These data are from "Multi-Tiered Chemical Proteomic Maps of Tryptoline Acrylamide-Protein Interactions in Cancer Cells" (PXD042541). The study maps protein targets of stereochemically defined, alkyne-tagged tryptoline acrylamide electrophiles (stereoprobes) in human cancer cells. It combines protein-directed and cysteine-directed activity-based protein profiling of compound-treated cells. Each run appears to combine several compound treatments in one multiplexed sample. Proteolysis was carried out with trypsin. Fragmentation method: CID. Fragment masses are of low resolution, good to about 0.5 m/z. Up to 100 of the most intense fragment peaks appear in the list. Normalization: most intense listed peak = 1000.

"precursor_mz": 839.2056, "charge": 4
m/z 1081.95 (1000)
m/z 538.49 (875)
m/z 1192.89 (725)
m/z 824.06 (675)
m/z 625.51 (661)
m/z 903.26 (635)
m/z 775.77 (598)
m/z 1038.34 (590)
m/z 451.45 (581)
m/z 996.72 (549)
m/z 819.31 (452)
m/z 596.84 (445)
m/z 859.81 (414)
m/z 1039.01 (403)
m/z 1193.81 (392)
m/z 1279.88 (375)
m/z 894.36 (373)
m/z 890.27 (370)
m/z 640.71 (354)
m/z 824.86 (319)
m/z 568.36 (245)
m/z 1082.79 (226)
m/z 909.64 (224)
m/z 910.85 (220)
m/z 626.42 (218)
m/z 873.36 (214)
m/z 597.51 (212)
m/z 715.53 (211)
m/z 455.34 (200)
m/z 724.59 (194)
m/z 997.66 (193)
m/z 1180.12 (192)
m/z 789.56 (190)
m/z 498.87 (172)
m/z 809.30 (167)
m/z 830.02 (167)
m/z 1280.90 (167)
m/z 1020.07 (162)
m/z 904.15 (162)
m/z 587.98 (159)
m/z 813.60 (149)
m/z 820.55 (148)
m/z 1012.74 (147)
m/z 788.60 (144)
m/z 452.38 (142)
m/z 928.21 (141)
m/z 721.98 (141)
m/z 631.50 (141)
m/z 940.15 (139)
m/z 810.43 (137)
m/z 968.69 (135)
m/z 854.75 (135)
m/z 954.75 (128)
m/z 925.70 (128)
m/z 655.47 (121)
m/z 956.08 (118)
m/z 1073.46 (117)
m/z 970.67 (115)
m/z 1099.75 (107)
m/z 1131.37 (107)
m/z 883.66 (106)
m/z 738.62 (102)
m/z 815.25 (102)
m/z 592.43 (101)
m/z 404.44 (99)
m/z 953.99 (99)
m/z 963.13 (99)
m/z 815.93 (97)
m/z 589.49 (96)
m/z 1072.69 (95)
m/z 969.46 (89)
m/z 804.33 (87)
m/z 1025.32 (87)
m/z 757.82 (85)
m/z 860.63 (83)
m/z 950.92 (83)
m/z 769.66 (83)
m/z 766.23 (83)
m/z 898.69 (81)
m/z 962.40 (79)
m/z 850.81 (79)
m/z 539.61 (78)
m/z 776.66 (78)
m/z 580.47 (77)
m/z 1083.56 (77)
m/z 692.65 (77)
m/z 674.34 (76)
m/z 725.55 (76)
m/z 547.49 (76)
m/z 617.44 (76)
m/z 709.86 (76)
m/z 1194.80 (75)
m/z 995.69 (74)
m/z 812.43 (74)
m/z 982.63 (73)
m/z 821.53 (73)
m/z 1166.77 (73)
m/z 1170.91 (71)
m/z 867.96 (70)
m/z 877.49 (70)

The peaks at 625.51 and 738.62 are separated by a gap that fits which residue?
Difference 113.11, in line with leucine or isoleucine (L/I) (residue mass 113.08).

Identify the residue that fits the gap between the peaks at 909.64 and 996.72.
It works out to 87.08, which fits serine (S) (residue mass 87.03).

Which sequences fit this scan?
- [+304.2071]-VSTTTDSPVSPAQAASPFIPLDELSSK[+304.2071] 99%

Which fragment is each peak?
y1 at 451.45 | y2 at 538.49 | y3 at 625.51 | y4 at 738.62 | y6 at 982.63 | y11²⁺ at 775.77 | y12²⁺ at 819.31 | y13²⁺ at 854.75 | y14²⁺ at 890.27 | y17²⁺ at 1038.34 | y19²⁺ at 1131.37 | y20²⁺ at 1180.12 | b1 at 404.44 | b3 at 592.43 | b6 at 909.64 | b7 at 996.72 | b8²⁺ at 547.49 | b10 at 1279.88 | b13²⁺ at 788.60 | b14²⁺ at 824.06 | b15²⁺ at 859.81 | b16²⁺ at 903.26 | b18²⁺ at 1025.32 | y20-H2O²⁺ at 1170.91 | b14-H2O²⁺ at 815.25 | b16-H2O²⁺ at 894.36 | a7 at 968.69 | b19-H2O²⁺ or y18-H2O²⁺ at 1072.69 | y18²⁺ or b19²⁺ at 1081.95 | y8 or b9 at 1192.89 | y1 isotope at 452.38 | y2 isotope at 539.61 | y3 isotope at 626.42 | b7 isotope at 997.66

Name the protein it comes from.
PPP2R1A-PPP2R2A-interacting phosphatase regulator 1 (PABIR1, Q96E09), residues 261 to 287.

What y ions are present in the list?
y1, y2, y3, y4, y6, y11, y12, y13, y14, y17, y19 and y20.

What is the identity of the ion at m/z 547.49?
That peak, m/z 547.49, is b8²⁺: the first 8 residues (VSTTTDSP), charge 2+.